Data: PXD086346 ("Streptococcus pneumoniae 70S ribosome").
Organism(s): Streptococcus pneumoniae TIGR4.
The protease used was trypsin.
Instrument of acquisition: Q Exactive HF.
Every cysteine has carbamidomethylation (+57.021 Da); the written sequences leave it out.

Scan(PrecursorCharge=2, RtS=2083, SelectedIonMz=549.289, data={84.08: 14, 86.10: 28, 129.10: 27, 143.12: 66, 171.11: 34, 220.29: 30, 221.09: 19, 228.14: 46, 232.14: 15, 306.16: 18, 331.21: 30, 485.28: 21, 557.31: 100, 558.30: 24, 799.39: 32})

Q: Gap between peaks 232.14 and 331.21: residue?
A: It works out to 99.07, which fits valine (V) (residue mass 99.07).

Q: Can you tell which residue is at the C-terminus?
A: Arginine [R].

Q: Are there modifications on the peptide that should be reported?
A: No modification to report.

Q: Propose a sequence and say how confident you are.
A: {"GLGAGGQPEVGR": "very high, 99%"}

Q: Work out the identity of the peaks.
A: 557.31 (y5), 143.12 (a2), 228.14 (b3), 171.11 (b2), 799.39 (y8), 331.21 (y3), 86.10 (Imm-L/I), 232.14 (y2)

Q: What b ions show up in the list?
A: b2 and b3.